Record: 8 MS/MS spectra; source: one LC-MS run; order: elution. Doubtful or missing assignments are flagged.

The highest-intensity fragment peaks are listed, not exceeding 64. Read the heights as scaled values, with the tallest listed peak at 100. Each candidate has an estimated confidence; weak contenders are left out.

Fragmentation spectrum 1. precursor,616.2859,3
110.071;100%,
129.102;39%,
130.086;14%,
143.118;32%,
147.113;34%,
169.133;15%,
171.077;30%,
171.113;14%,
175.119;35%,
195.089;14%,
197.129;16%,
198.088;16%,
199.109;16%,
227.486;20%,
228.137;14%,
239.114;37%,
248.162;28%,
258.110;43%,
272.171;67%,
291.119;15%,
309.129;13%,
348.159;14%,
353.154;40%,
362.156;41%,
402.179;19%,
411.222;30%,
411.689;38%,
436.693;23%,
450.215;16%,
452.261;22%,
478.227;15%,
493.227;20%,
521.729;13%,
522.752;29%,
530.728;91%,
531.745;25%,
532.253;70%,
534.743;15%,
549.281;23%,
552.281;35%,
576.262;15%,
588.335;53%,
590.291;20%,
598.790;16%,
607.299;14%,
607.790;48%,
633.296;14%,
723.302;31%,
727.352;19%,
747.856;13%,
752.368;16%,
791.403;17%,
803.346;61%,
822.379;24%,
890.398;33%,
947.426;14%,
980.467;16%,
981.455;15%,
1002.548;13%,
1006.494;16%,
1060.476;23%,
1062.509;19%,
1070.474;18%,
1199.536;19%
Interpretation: HTNPVVEN[Deamidated]GQTHPC[Carbamidomethyl]QK
How sure: almost certain, 98%
Mass error: -3.7 ppm
From protein: Transportin-3 (TNPO3, A5D7C4)
Residues: 621-636
Observed mass: 1845.836 Da
Order taken from the database: H1-T2, V6-E7, G9-H12, P13-Q15
Fragment assignments: [(110.071, "imm H"), (129.102, "y1-H2O"), (130.086, "y1-NH3"), (147.113, "y1"), (239.114, "b2"), (353.154, "b3"), (450.215, "b4"), (478.227, "y8++"), (530.728, "b10-NH3++"), (532.253, "y4"), (549.281, "b5"), (747.856, "y13++"), (1060.476, "b10-NH3"), (1070.474, "y9")]

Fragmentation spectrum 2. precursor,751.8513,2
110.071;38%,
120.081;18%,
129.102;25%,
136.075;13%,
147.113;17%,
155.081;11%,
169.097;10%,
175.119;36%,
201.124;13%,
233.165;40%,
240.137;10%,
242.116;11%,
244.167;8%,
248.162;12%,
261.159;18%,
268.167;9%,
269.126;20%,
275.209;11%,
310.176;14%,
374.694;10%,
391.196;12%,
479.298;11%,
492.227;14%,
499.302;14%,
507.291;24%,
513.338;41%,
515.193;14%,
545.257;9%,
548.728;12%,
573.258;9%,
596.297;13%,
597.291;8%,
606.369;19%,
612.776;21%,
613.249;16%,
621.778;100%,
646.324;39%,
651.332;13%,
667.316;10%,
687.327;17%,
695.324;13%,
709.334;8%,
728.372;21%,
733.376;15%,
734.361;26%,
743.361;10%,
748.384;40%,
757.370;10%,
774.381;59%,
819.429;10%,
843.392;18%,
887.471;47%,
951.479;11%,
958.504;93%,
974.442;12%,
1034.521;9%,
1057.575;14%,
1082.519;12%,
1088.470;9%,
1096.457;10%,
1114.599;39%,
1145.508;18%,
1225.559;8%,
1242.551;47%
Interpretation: IFPGNMDNN[Deamidated]SHKK
How sure: more likely than not, 75%
Alternative assignments: IFPGNMDN[Deamidated]NSHKK - less likely, 25%
The doubt is over which residue is modified.
From protein: Lactadherin (MFGE8, Q95114)
Residues: 383-395
Observed mass: 1501.688 Da
Fragment assignments (best match): [(110.071, "imm H"), (120.081, "imm F"), (129.102, "y1-H2O"), (147.113, "y1"), (233.165, "a2"), (261.159, "b2"), (269.126, "internal PGN"), (275.209, "y2"), (499.302, "y4"), (515.193, "internal PGNMD"), (573.258, "y10++"), (612.776, "y11-H2O++"), (621.778, "y11++"), (695.324, "y12++"), (728.372, "y6"), (843.392, "y7"), (974.442, "y8"), (1088.470, "y9"), (1145.508, "y10"), (1242.551, "y11")]

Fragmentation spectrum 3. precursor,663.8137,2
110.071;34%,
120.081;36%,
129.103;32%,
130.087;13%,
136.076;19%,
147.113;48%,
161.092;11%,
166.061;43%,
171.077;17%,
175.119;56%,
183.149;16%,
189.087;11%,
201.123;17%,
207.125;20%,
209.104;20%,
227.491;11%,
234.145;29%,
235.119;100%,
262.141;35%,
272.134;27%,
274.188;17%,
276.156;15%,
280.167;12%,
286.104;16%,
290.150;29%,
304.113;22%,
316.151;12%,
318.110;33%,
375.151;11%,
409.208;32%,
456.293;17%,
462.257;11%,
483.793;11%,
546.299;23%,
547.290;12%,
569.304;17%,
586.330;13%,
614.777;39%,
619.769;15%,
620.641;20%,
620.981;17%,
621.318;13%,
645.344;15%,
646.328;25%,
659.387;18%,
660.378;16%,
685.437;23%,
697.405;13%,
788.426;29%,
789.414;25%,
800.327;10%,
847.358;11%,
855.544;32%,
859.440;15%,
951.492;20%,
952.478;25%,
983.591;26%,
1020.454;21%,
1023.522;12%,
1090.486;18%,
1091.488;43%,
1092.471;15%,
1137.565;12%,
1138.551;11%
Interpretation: STDAYELSVAN[Deamidated]R
How sure: highly likely, 95%
Mass error: +2.2 ppm
Observed mass: 1325.613 Da
Order taken from the database: S1-T2, S8-A10
Fragment assignments: [(136.076, "imm Y"), (161.092, "a2"), (171.077, "b2-H2O"), (175.119, "y1"), (189.087, "b2"), (286.104, "b3-H2O"), (290.150, "y2"), (304.113, "b3"), (375.151, "b4"), (547.290, "y5"), (660.378, "y6"), (789.414, "y7"), (952.478, "y8"), (1023.522, "y9"), (1138.551, "y10")]

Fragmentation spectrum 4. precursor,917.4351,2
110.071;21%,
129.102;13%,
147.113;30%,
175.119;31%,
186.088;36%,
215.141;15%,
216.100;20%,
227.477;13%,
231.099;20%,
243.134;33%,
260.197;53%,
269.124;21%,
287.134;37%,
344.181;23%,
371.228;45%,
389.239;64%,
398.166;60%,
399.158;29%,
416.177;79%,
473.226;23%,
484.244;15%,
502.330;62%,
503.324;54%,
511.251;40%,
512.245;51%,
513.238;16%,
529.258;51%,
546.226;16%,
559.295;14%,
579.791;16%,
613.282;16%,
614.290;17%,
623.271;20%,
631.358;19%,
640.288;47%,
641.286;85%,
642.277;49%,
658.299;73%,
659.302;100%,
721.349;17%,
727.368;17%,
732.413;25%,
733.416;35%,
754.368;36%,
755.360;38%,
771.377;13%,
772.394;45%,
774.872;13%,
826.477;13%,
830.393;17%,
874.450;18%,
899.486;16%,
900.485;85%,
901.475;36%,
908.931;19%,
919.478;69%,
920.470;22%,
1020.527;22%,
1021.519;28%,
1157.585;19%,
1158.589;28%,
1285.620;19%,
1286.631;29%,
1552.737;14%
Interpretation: SAQNFQ[Deamidated]HTFNVQAANR
How sure: highly likely, 90%
Alternative assignments: SAQN[Deamidated]FQHTFNVQAANR - less likely, 10%
The doubt is over which residue is modified.
Mass error: +0.1 ppm
From protein: Alpha-2-macroglobulin like 1 (A2ML1, F1MB32)
Residues: 1272-1287
Observed mass: 1832.856 Da
Order taken from the database: S1-Q3, N4-F5, F9-V11, Q12-N15
Fragment assignments (best match): [(110.071, "imm H"), (175.119, "y1"), (269.124, "b3-H2O"), (287.134, "b3"), (559.295, "y5"), (830.393, "b15++"), (908.931, "p-NH3++"), (919.478, "y8"), (1020.527, "y9"), (1157.585, "y10"), (1286.631, "y11")]

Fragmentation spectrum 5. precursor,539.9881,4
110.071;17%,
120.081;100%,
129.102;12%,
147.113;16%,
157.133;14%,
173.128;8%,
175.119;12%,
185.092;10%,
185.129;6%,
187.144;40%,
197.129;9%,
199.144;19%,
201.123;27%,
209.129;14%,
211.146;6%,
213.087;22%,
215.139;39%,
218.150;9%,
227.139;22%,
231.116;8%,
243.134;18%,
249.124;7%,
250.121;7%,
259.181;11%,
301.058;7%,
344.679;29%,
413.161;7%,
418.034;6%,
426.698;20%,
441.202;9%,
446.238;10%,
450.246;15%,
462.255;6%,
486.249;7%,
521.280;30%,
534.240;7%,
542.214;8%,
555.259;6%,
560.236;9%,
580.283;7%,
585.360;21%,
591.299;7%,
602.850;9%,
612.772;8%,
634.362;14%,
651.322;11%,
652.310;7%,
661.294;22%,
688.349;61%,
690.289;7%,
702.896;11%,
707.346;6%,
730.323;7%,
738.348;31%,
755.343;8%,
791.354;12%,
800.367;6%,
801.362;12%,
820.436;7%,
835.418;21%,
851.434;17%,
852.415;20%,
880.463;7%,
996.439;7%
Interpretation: FPAEDEFPDLSGHNN[Deamidated]HMAK
How sure: about even, 50%
Alternative assignments: FPAEDEFPDLSGHN[Deamidated]NHMAK - about even, 45%
The doubt is over which residue is modified.
From protein: Creatine kinase B-type (CKB, Q5EA61)
Residues: 14-32
Observed mass: 2155.923 Da
Fragment assignments (best match): [(110.071, "imm H"), (120.081, "imm F"), (129.102, "y1-H2O"), (147.113, "y1"), (201.123, "y2-NH3"), (218.150, "y2"), (426.698, "y7++"), (441.202, "y12+++"), (486.249, "y4"), (542.214, "b5-H2O"), (555.259, "y10++"), (560.236, "b5"), (612.772, "y11++"), (661.294, "y12++"), (996.439, "y9")]

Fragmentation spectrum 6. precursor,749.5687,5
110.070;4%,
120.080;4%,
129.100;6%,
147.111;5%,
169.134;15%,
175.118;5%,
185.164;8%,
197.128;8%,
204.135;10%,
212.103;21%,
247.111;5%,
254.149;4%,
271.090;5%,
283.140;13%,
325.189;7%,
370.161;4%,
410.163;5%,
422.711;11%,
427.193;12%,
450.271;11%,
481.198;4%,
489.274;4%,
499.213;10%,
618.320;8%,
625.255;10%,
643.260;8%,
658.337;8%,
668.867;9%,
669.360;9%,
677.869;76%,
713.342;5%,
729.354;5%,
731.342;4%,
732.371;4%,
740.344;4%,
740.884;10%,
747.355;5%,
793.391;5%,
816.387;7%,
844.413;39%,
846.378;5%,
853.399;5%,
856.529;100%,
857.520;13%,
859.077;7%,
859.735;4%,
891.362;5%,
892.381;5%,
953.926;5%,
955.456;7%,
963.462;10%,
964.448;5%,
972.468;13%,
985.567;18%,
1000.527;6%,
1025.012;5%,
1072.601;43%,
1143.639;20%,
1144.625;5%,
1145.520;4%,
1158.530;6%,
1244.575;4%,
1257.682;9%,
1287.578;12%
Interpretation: YSHTMAEAVNEARPMAFKPAPFQPVQPEESQVR as its M+1 isotope
How sure: highly likely, 85%
From protein: Alpha-2-macroglobulin like 1 (A2ML1, F1MB32)
Residues: 702-734
Observed mass: 3742.807 Da (M+1 peak)
Order taken from the database: Y1-A8, V9-F17, K18-F22, P24-V25, S30-V32
Fragment assignments: [(110.070, "imm H"), (120.080, "imm F"), (175.118, "y1"), (422.711, "y7++"), (489.274, "y4"), (618.320, "y5"), (729.354, "y6-H2O"), (747.355, "y6"), (816.387, "b22+++"), (844.413, "y7"), (859.077, "b23+++"), (891.362, "b8"), (953.926, "b17++"), (972.468, "y8")]

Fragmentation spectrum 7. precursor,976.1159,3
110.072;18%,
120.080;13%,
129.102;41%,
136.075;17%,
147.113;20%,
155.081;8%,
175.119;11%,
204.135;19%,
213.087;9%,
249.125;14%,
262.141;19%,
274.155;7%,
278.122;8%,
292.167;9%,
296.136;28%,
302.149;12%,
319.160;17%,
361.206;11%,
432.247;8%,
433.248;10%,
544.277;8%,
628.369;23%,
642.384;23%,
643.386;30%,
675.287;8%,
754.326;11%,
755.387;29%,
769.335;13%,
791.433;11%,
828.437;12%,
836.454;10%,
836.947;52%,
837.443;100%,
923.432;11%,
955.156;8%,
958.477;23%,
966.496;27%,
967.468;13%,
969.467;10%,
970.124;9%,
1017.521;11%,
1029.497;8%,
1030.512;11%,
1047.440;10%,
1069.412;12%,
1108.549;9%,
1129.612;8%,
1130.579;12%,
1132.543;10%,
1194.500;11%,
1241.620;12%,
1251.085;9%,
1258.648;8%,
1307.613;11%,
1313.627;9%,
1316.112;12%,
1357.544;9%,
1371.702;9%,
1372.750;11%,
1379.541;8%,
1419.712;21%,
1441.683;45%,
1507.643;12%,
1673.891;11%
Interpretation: GTHMENVYDFYKPDVTSEYPLVDGK, carrying a sodium ion in place of a proton (+21.982 Da) at an undetermined site
How sure: about even, 40%
Observed mass: 2925.326 Da
Fragment assignments: [(110.072, "imm H"), (120.080, "imm F"), (129.102, "y1-H2O"), (136.075, "imm Y"), (147.113, "y1"), (204.135, "y2"), (278.122, "b3-H2O"), (296.136, "b3"), (319.160, "y3"), (628.369, "y6"), (754.326, "b12++"), (769.335, "b7"), (791.433, "y7"), (923.432, "y23+++"), (970.124, "p-H2O+++"), (1069.412, "b9"), (1108.549, "y10"), (1316.112, "y22++"), (1379.541, "b11"), (1419.712, "y13"), (1507.643, "b12")]

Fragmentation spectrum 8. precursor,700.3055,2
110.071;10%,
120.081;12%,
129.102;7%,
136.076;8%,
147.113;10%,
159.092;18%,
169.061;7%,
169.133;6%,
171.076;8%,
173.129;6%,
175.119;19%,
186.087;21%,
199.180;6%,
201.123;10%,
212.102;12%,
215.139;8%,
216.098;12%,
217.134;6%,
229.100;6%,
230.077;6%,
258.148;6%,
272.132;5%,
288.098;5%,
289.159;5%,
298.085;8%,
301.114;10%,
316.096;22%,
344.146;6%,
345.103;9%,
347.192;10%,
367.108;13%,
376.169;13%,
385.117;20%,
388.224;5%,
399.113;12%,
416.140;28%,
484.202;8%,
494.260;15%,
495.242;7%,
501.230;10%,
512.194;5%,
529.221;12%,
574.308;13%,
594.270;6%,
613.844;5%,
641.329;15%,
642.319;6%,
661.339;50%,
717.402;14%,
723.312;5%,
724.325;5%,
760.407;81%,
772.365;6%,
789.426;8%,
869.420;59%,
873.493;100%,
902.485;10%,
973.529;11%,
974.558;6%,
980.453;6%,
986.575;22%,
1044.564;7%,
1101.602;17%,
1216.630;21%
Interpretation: C[Pyro-carbamidomethyl]ATSQPMFFAEK
How sure: more likely than not, 70%
Observed mass: 1398.596 Da
Fragment assignments: [(120.081, "imm F"), (129.102, "y1-H2O"), (147.113, "y1"), (258.148, "y2-H2O"), (288.098, "a3"), (298.085, "b3-H2O"), (316.096, "b3"), (347.192, "y3"), (376.169, "internal PMF"), (385.117, "b4-H2O"), (494.260, "y4"), (594.270, "internal PMFFA"), (641.329, "y5"), (723.312, "internal PMFFAE"), (772.365, "y6"), (869.420, "y7"), (980.453, "y8-NH3")]

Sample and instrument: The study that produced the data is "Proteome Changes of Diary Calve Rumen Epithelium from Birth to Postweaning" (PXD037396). The sample under study is from Bos taurus. Conditions of this sample: strain: Holstein; material: rumen epithelium. Cleaved with trypsin. Note that the data were acquired on Q Exactive HF with HCD fragmentation.